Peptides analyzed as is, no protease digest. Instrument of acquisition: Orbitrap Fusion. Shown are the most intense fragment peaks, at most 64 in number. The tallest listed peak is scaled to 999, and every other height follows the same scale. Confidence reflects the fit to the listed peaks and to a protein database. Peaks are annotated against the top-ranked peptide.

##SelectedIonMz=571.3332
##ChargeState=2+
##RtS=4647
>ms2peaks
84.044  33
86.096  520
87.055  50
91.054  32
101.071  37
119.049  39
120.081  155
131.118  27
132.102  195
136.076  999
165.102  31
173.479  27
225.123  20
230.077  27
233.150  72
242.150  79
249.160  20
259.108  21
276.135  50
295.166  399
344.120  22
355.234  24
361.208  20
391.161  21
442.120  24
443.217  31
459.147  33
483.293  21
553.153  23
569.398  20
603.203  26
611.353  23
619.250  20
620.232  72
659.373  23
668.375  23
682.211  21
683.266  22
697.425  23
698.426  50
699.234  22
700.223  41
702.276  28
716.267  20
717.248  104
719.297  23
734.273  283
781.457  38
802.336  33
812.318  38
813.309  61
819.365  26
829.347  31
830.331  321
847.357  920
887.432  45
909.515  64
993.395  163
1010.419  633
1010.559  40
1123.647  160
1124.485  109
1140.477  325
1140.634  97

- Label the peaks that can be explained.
  y1 = 132.102, y2 = 233.150, y3 = 361.208, y6 = 659.373, b2 = 242.150, b3 = 355.234, b4 = 483.293, b5 = 611.353, b6 = 668.375, b7 = 781.457, b8 = 909.515, b9 = 1010.559, b2-NH3 = 225.123, imm Q-NH3 = 84.044, imm L/I = 86.096, imm Q = 101.071

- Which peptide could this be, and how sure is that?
  LQIQQGLQTL
Confidence: 0.99
Likely co-fragmented peptide: FQDDNNLYL [z=2] - b2 = 276.135, y2 = 295.166, b3 = 391.161, b5 = 620.232, b6 = 734.273, b7 = 847.357, b8 = 1010.419